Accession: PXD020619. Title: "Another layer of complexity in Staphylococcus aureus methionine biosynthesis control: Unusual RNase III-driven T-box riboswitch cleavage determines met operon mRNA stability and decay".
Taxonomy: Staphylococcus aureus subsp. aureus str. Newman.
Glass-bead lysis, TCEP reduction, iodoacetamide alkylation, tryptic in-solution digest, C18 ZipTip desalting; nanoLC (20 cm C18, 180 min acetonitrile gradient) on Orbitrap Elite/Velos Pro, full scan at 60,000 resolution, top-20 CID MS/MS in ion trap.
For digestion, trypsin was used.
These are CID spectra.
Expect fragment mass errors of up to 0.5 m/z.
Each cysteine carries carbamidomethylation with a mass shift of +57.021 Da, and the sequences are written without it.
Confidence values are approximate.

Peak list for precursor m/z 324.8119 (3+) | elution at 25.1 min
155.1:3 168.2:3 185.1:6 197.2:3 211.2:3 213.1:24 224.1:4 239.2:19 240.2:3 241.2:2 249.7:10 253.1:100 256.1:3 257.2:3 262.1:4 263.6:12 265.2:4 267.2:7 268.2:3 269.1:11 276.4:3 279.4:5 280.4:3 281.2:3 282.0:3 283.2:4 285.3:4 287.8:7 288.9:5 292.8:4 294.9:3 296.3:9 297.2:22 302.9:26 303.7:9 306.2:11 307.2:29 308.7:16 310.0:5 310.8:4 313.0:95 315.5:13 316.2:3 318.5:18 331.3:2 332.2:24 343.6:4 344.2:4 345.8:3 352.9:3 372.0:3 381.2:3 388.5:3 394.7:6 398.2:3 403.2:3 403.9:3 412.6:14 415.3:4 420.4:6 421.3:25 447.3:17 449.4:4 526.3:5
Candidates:
1. MHEQDFR[Label:13C(6)15N(4)] - 0.98
Modified residues: a heavy SILAC label on R7; Molecular formula: C34[13C]6H59N9[15N]4O13S; Calculated mass: 971.4159 Da; Mass error: -2.1 ppm; Matched intensity: 15%; Bonds covered: 6 of 6; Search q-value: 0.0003; Organism: Staphylococcus aureus; Order not shown by the fragments: none
Marked peaks: 185.1 y1; 263.6 b4++; 269.1 b2; 332.2 y2; 398.2 b3; 421.3 y6++; 447.3 y3; 526.3 b4